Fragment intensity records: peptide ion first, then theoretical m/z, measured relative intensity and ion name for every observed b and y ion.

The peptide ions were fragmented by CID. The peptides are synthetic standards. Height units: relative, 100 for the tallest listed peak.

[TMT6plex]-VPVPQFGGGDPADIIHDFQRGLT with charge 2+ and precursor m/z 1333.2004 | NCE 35
426.291 1 b2
525.360 12 b3
657.844 1 y11^2+
693.362 1 y12^2+
721.399 16 y6
741.889 1 y13^2+
750.471 3 b5
836.426 8 y7
856.424 7 y16^2+
884.934 3 y17^2+
897.540 5 b6
954.561 7 b7
958.469 1 y18^2+
973.485 9 y8
1011.582 5 b8
1046.539 5 b18^2+
1068.604 3 b9
1071.024 34 y20^2+
1086.569 9 y9
1110.568 1 b19^2+
1169.085 32 y22^2+
1183.631 89 b10
1188.619 2 b20^2+
1199.653 36 y10
1217.129 6 b21^2+
1273.671 12 b22^2+
1314.680 8 y11
1351.721 2 b12
1466.748 20 b13
1482.770 100 y13
1579.832 3 b14
1692.916 4 b15
1711.840 2 y16
1768.861 5 y17
1829.975 5 b16
1915.930 2 y18
1945.002 9 b17

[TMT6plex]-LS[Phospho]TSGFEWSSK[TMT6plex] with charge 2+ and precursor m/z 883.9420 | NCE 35
343.254 19 b1
376.276 76 y1
463.308 19 y2
510.253 7 b2
550.340 25 y3
611.300 6 b3
629.319 3 y9^2+
698.332 6 b4
712.818 1 y10^2+
736.419 71 y4
755.354 24 b5
865.462 100 y5
902.422 6 b6
1012.530 14 y6
1031.465 23 b7
1069.552 39 y7
1156.584 37 y8
1217.544 9 b8
1257.631 55 y9
1304.576 2 b9
1391.608 3 b10
1424.630 7 y10

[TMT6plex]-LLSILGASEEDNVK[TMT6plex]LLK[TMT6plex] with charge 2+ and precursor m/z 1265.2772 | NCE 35
376.276 9 y1
456.338 24 b2
489.360 11 y2
543.370 38 b3
602.444 14 y3
656.454 42 b4
708.945 2 y8^2+
769.539 52 b5
816.982 8 y10^2+
826.560 38 b6
852.501 2 y11^2+
881.012 8 y12^2+
897.597 40 b7
937.554 7 y13^2+
959.702 42 y4
964.559 23 b14^2+
984.629 14 b8
994.096 8 y14^2+
1021.101 30 b15^2+
1037.612 12 y15^2+
1058.770 14 y5
1077.643 31 b16^2+
1094.154 23 y16^2+
1113.672 13 b9
1172.813 100 y6
1242.714 29 b10
1287.840 19 y7
1357.741 73 b11
1416.883 22 y8
1471.784 11 b12
1545.925 14 y9
1570.853 15 b13
1632.957 43 y10
1703.994 17 y11
1761.016 72 y12
1874.100 35 y13
1928.110 15 b14
1987.184 3 y14

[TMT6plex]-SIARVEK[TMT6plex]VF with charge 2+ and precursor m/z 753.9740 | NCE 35
317.202 4 b1
430.286 5 b2
443.271 2 b6^2+
501.323 4 b3
503.816 2 y6^2+
539.335 2 y7^2+
595.877 4 y8^2+
622.413 100 y3
657.424 31 b4
671.435 95 b8^2+
850.524 9 y5
885.536 26 b6
1006.625 2 y6
1077.662 4 y7
1190.746 3 y8

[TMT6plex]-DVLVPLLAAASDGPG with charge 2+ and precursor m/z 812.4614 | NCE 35
230.114 6 y3
345.197 10 b1
432.173 22 y5
444.266 3 b2
503.210 15 y6
557.350 21 b3
574.247 21 y7
645.284 28 y8
656.418 100 b4
753.471 18 b5
758.368 32 y9
866.555 10 b6
968.505 85 y11
979.639 26 b7
1050.676 32 b8
1067.573 10 y12
1121.713 35 b9
1192.750 24 b10
1279.726 15 y14
1394.809 16 b12
1451.831 21 b13

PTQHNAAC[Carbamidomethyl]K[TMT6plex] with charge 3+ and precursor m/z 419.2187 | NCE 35
199.108 5 b2
232.616 2 b4^2+
268.657 30 y2^2+
289.638 27 b5^2+
304.175 11 y3^2+
325.156 75 b6^2+
327.166 1 b3
339.694 5 y4^2+
360.675 43 b7^2+
376.276 44 y1
396.715 10 y5^2+
440.690 9 b8^2+
464.225 8 b4
465.245 12 y6^2+
529.274 12 y7^2+
536.306 100 y2
578.268 4 b5
579.798 38 y8^2+
607.344 37 y3
649.305 7 b6
678.381 5 y4
720.342 10 b7
792.424 1 y5

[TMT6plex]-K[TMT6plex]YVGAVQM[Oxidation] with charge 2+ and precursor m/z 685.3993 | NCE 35
294.112 3 y2
393.180 9 y3
453.794 5 b4^2+
464.217 4 y4
489.313 21 b5^2+
521.239 5 y5
538.847 32 b6^2+
587.428 9 b1
602.876 100 b7^2+
620.307 15 y6
750.491 5 b2
783.371 3 y7
849.560 7 b3
906.581 1 b4
977.618 5 b5
1076.687 34 b6
1204.745 3 b7

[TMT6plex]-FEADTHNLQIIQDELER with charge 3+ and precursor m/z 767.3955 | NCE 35
304.162 2 y2
377.239 1 b1
417.246 5 y3
451.733 10 y7^2+
465.730 24 b6^2+
506.281 5 b2
522.751 63 b7^2+
546.288 16 y4
577.318 3 b3
579.293 54 b8^2+
643.322 94 b9^2+
661.315 15 y5
685.867 12 y11^2+
692.345 100 b4
699.864 44 b10^2+
754.397 2 y12^2+
756.406 9 b11^2+
789.374 24 y6
793.393 15 b5
804.921 48 y13^2+
820.436 12 b12^2+
877.949 10 b13^2+
897.953 1 y15^2+
902.458 56 y7
930.452 8 b6
942.470 9 b14^2+
999.013 4 b15^2+
1015.542 37 y8
1044.495 2 b7
1063.534 13 b16^2+
1143.600 32 y9
1157.579 3 b8
1256.684 15 y10
1370.727 14 y11

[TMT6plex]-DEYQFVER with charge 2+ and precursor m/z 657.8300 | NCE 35
304.162 4 y2
345.197 57 b1
403.230 6 y3
474.240 60 b2
550.298 16 y4
637.303 55 b3
678.357 7 y5
765.362 93 b4
841.420 74 y6
912.430 89 b5
970.463 70 y7
1011.498 67 b6
1140.541 100 b7

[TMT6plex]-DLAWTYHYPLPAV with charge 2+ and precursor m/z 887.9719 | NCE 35
286.176 12 y3
345.197 2 b1
399.260 1 y4
458.281 2 b2
496.313 9 y5
529.318 4 b3
558.787 30 b7^2+
640.319 46 b8^2+
659.376 10 y6
688.845 20 b9^2+
715.398 6 b4
745.388 100 b10^2+
793.914 32 b11^2+
796.435 4 y7
816.445 7 b5
829.432 50 b12^2+
959.499 1 y8
979.509 15 b6
1060.546 2 y9
1116.568 27 b7
1246.625 2 y10
1279.631 51 b8
1430.747 1 y12
1489.768 10 b10

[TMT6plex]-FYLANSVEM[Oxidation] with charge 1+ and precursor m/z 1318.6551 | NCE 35
377.239 11 b1
540.302 77 b2
653.386 100 b3
724.423 100 b4
779.360 6 y7
838.466 89 b5
925.498 94 b6
942.424 6 y8
1024.567 83 b7
1153.609 80 b8

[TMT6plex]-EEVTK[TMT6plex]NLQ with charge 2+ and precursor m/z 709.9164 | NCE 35
359.213 20 b1
366.234 1 y4^2+
416.758 2 y5^2+
466.292 1 y6^2+
488.255 42 b2
523.318 26 b5^2+
530.814 4 y7^2+
580.340 72 b6^2+
587.324 15 b3
636.882 100 b7^2+
688.371 22 b4
731.461 10 y4
832.509 20 y5
931.577 19 y6
1045.629 3 b5
1060.620 15 y7
1159.672 2 b6
1272.756 1 b7

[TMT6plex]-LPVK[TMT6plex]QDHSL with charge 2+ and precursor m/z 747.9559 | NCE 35
343.254 21 b1
356.193 5 y3
471.220 1 y4
512.850 2 b5^2+
539.375 2 b3
570.363 100 b6^2+
576.832 12 y8^2+
599.278 1 y5
638.893 24 b7^2+
682.409 23 b8^2+
896.633 2 b4
956.536 3 y6
1024.692 2 b5
1139.719 15 b6
1152.657 38 y8

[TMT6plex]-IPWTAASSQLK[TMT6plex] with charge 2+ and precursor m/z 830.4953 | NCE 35
343.254 26 b1
376.276 7 y1
489.360 5 y2
617.418 3 y3
626.386 3 b3
659.372 9 y10^2+
704.450 5 y4
727.434 4 b4
791.482 10 y5
798.471 7 b5
862.520 9 y6
869.508 3 b6
933.557 8 y7
956.540 2 b7
1034.604 9 y8
1171.631 2 b9
1220.684 2 y9
1284.715 4 b10
1317.736 100 y10